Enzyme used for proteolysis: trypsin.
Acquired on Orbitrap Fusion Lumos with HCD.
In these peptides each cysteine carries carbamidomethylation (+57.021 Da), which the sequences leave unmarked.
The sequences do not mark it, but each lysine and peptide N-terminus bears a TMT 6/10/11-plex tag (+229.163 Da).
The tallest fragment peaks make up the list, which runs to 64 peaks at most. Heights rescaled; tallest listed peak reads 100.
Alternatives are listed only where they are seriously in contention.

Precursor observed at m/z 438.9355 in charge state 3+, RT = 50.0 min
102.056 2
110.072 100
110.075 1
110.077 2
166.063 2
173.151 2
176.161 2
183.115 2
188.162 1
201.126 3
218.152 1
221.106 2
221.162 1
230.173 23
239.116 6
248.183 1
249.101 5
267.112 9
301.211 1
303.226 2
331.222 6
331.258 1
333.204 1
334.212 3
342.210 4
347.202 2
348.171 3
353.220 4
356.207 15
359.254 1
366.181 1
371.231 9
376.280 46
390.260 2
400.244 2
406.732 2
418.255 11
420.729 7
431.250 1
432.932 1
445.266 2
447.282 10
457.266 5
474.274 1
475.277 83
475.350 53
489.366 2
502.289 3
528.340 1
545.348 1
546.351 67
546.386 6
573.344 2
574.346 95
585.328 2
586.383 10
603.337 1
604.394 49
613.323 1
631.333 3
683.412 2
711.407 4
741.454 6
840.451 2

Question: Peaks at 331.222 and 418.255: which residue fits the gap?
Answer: The gap comes to 87.033. The residue that fits is serine (S), residue mass 87.032.

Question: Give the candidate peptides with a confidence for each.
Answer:
#1 TSGVHEVK	almost certain, 99%

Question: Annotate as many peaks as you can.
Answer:
- 102.056: imm E
- 110.072: imm H
- 230.173: whole tag
- 239.116: int HE-CO
- 249.101: int HE-H2O
- 267.112: int HE
- 303.226: a1
- 331.222: b1
- 347.202: b5-H2O 2+
- 348.171: int VHE-H2O
- 356.207: b5 2+
- 359.254: y1-NH3
- 366.181: int VHE
- 371.231: y4 2+
- 376.280: y1
- 390.260: a2
- 400.244: b2-H2O
- 418.255: b2
- 420.729: b6 2+
- 432.932: parent-H2O 3+
- 447.282: a3
- 457.266: b3-H2O
- 475.277: b3
- 475.350: y2
- 546.351: a4
- 574.346: b4
- 586.383: y3-H2O
- 604.394: y3
- 683.412: a5
- 711.407: b5
- 741.454: y4
- 840.451: b6